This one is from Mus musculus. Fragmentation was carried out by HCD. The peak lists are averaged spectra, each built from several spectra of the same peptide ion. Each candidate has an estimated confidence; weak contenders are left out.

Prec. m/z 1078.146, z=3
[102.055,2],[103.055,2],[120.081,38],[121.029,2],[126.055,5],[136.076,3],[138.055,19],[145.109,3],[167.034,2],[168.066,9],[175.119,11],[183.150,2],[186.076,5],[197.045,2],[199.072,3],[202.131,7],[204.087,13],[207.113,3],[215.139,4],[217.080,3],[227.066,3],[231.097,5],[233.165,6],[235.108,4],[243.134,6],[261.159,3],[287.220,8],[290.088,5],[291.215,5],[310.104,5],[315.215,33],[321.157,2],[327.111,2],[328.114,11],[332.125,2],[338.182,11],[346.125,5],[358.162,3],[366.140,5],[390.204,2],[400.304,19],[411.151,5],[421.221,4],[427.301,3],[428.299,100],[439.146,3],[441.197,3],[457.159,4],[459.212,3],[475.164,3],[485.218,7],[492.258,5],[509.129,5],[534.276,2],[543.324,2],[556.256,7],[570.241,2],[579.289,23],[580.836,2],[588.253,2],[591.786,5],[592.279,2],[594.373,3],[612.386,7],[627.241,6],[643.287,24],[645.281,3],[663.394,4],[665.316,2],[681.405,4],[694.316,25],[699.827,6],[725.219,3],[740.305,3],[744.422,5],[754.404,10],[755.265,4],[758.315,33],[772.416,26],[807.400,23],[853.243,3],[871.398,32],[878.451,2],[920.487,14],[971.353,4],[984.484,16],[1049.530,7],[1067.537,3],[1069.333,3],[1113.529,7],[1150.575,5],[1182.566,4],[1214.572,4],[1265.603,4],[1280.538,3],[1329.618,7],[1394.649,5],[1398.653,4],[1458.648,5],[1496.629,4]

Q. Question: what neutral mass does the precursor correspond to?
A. 3231.416 Da, the result of (m/z minus 1.00728) times 3.

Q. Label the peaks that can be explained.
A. b3 = 428.299, imm F = 120.081, y6 = 758.315, b2 = 315.215, y7 = 871.398, b6 = 772.416, y6-CH4SO = 694.316, y5 = 643.287, y7-CH4SO = 807.400, y5-CH4SO = 579.289, a3 = 400.304, y8 = 984.484, y8-CH4SO = 920.487, y2 = 338.182, int EDT-H2O = 328.114, y1 = 175.119, b6-H2O = 754.404, a2 = 287.220, y3 = 485.218, b5 = 612.386, b1 = 202.131, y9 = 1113.529, y4 = 556.256, y9-CH4SO = 1049.530, int IE = 243.134, int FI-CO = 233.165, y4-CH4SO = 492.258, int EDT = 346.125, y12-CH4SO = 1394.649, y12 = 1458.648, a6 = 744.422, int PS[Phospho]ED = 509.129, y10-CH4SO = 1150.575, int TE = 231.097, int FS = 235.108, y11-CH4SO = 1265.603, b10-H3PO4 = 1182.566, int IE-CO = 215.139, y10 = 1214.572, y3-CH4SO = 421.221, b12-H2O = 1496.629, int DT-H2O = 199.072, b9-H3PO4 = 1067.537, int IED = 358.162, b5-H2O = 594.373, int IEDT = 459.212, intact tag = 145.109, b10 = 1280.538, int DT = 217.080, int FS-CO = 207.113, imm Y = 136.076, y6-H2O = 740.305, int FI = 261.159, int EDTE = 475.164, imm E = 102.055, int FIE = 390.204, y2-NH3 = 321.157

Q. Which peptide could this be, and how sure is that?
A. [iTRAQ4plex]-GLLPSC[Carbamidomethyl]PS[Phospho]EDFSFIEDTEILDSAM[Oxidation]YR (99%)

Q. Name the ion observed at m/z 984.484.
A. m/z 984.484 is assigned as y8, that is, the last 8 residues (ILDSAMYR), charge 1+.